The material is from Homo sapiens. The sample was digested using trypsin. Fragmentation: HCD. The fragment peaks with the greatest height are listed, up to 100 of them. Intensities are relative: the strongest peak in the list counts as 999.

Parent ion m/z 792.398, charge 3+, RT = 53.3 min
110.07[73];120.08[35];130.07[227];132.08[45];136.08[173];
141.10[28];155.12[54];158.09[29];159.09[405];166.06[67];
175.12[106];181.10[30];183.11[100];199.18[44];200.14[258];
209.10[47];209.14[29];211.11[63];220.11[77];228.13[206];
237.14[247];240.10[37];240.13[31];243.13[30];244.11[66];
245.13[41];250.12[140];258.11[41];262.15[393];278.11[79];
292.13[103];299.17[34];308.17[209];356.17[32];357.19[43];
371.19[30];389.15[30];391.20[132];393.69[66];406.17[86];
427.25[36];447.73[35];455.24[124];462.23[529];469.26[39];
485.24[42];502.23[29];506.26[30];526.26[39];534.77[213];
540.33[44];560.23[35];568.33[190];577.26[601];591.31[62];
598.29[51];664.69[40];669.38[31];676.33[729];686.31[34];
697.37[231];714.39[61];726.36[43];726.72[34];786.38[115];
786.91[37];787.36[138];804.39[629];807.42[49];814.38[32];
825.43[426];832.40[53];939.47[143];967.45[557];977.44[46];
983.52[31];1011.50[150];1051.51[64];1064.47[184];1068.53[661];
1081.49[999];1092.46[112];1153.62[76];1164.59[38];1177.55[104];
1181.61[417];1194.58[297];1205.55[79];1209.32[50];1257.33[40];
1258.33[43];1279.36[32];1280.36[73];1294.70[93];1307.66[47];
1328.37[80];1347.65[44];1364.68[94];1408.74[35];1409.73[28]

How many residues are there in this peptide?
Number of residues: 20.

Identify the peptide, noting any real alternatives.
1) VHAFLEQWGLINYQVDAESR - confident, 99%

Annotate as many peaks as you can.
1081.49,y9
676.33,y6
1068.53,b9
804.39,y7
577.26,y5
967.45,y8
462.23,y4
825.43,b7
1181.61,b10
159.09,imm. W
262.15,y2
1194.58,y10
200.14,int(IN-CO)
237.14,b2
697.37,b6
534.77,b9 2+
308.17,b3
228.13,int(IN)
568.33,b5
1064.47,y9-NH3
136.08,imm. Y
1011.50,b8
250.12,int(NY-CO)
787.36,y7-NH3
391.20,y3
455.24,b4
175.12,y1
1177.55,y10-NH3
292.13,int(YQ)
1364.68,y12
1294.70,b11
406.17,int(NYQ)
278.11,int(NY)
1153.62,a10
110.07,imm. H
244.11,int(WG)
393.69,y7-H2O 2+
591.31,b10 2+
807.42,b7-H2O
1307.66,y11
209.10,int(HA)
1347.65,y12-NH3
357.19,int(WGL)
245.13,y2-NH3
258.11,int(EQ)
469.26,int(HAFL)
1164.59,b10-NH3
240.10,int(EQ-H2O)
427.25,a4
560.23,y5-NH3
120.08,imm. F
1408.74,b12
356.17,int(HAF)
669.38,a6
983.52,a8
243.13,int(LE)
371.19,int(LEQ)
506.26,b8 2+
209.14,a2
158.09,y1-NH3

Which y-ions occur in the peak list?
y1, y2, y3, y4, y5, y6, y7, y8, y9, y10, y11 and y12.

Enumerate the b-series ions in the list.
b2, b3, b4, b5, b6, b7, b8, b9, b10, b11 and b12.

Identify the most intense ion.
mz=1081.49; ion=y9; description=the last 9 residues (NYQVDAESR), charge 1+